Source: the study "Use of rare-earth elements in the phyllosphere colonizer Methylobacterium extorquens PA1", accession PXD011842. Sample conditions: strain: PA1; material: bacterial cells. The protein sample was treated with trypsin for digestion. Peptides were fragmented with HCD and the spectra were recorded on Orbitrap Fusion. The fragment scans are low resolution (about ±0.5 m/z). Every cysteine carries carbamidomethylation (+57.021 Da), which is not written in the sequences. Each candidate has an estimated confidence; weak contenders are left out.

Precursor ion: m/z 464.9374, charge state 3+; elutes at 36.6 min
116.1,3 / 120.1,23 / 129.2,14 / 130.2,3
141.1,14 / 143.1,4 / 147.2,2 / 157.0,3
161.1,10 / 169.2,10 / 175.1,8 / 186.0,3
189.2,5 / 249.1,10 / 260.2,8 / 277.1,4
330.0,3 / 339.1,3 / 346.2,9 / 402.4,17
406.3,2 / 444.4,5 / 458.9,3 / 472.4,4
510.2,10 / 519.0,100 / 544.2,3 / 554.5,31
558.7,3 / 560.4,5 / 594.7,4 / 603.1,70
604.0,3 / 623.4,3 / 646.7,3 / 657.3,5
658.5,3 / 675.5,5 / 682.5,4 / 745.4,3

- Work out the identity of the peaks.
  175.1 -> y(1), 682.5 -> y(6), 519.0 -> y(9)²⁺, 346.2 -> y(9)³⁺, 554.5 -> y(10)²⁺, 603.1 -> y(11)²⁺, 402.4 -> y(11)³⁺, 646.7 -> y(12)²⁺, 189.2 -> b(2), 161.1 -> a(2), 510.2 -> y(9)-H2O²⁺ or y(9)-NH3²⁺

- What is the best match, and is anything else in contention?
  TSPAPTRPSLPLR
Reliability: 99%